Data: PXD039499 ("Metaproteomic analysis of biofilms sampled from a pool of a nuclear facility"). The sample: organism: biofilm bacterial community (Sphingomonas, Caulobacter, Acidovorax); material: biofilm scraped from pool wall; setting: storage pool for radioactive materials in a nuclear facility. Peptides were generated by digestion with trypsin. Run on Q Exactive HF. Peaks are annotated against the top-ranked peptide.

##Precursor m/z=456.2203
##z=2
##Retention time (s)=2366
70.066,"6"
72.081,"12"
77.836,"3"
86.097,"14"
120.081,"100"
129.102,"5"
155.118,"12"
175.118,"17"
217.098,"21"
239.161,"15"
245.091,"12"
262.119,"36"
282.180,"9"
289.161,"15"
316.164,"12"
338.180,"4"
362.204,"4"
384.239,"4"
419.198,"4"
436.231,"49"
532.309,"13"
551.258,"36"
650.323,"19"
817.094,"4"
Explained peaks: 72.081 imm. V | 120.081 imm. F | 175.118 y(1) | 245.091 b(2)-NH3 | 262.119 b(2) | 289.161 y(3) | 419.198 y(4)-NH3 | 436.231 y(4) | 551.258 y(5) | 650.323 y(6)
Proposed peptide: FNVDFGGR
Probability: 0.98
Mods: none
Elemental formula: C41H58N12O12
Explained intensity: 71%
Precursor neutral mass: 910.426 Da